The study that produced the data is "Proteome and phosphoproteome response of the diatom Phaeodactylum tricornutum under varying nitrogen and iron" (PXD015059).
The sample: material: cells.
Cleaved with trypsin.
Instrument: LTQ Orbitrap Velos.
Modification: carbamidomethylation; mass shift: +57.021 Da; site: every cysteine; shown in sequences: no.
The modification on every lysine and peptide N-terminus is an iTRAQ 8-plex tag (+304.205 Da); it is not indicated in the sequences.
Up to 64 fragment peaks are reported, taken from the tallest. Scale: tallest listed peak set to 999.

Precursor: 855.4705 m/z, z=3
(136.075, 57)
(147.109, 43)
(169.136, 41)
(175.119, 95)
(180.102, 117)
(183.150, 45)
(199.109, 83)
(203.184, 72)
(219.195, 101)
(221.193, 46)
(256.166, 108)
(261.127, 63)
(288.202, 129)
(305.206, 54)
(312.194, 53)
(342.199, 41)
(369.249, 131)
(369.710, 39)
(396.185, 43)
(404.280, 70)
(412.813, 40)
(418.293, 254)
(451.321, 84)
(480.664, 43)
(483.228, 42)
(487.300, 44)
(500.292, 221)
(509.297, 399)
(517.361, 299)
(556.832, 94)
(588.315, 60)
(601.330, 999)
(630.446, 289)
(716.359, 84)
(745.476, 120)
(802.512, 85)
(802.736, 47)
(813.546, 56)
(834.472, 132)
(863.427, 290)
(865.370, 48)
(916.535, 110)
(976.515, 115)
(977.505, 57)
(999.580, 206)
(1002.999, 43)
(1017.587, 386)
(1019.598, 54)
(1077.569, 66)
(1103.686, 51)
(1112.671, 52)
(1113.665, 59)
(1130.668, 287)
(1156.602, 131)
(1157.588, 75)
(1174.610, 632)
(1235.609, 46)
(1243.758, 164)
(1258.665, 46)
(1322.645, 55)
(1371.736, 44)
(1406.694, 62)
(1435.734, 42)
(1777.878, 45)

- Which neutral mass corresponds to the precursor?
  Mass (neutral) 2563.390 Da, computed as (m/z − 1.00728) × 3.

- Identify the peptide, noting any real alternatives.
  {"LVLDGNTILM[Oxidation]PTIFDPSELR": 0.99}

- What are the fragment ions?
  m/z 175.119: y1
m/z 199.109: int PT
m/z 261.127: int LM[Oxidation]
m/z 288.202: y2
m/z 312.194: int PTI
m/z 418.293: b1
m/z 517.361: b2
m/z 601.330: y5
m/z 630.446: b3
m/z 716.359: y6
m/z 745.476: b4
m/z 802.512: b5
m/z 863.427: y7
m/z 916.535: b6
m/z 976.515: y8
m/z 999.580: b7-18
m/z 1017.587: b7
m/z 1077.569: y9
m/z 1112.671: b8-18
m/z 1113.665: b8-17
m/z 1130.668: b8
m/z 1156.602: y10-18
m/z 1157.588: y10-17
m/z 1174.610: y10
m/z 1243.758: b9

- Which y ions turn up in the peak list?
  y1, y2, y5, y6, y7, y8, y9 and y10.

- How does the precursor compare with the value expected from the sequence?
  The theoretical value, m/z 855.4698, yields a relative error of +0.9 ppm.

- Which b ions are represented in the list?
  b1, b2, b3, b4, b5, b6, b7, b8 and b9.